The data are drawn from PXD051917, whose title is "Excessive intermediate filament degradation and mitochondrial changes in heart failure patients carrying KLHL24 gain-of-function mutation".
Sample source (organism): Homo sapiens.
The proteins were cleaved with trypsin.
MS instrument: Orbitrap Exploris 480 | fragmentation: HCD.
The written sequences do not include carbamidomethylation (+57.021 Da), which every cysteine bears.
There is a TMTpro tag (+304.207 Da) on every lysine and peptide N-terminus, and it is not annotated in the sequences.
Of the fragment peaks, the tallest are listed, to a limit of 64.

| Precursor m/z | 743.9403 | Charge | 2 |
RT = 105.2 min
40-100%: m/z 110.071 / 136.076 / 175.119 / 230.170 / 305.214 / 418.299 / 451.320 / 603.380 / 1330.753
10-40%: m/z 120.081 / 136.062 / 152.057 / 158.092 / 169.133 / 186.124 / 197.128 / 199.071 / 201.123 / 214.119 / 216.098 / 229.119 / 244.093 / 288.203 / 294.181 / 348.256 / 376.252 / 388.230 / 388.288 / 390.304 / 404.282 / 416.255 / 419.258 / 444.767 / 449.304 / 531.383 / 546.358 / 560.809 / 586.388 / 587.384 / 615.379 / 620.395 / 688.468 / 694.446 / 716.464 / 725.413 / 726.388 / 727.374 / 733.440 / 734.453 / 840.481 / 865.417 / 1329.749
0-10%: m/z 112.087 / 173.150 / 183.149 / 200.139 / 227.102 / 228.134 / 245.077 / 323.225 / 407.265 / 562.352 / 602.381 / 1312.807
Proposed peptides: {"LLSLPMQQPR": "probable"}
Formula: C60[13C]7H116N16[15N]2O17S
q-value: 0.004
Protein: CMP-N-acetylneuraminate-beta-galactosamide-alpha-2,3-sialyltransferase 4 (ST3GAL4, Q11206)
Neutral mass: 1485.866 Da
Stretches of unproven order: S3-P9
Assignments: 112.087 imm. R-NH3, 158.092 y(1)-NH3, 175.119 y(1), 305.214 cleaved tag, 390.304 a(1), 418.299 b(1), 531.383 b(2)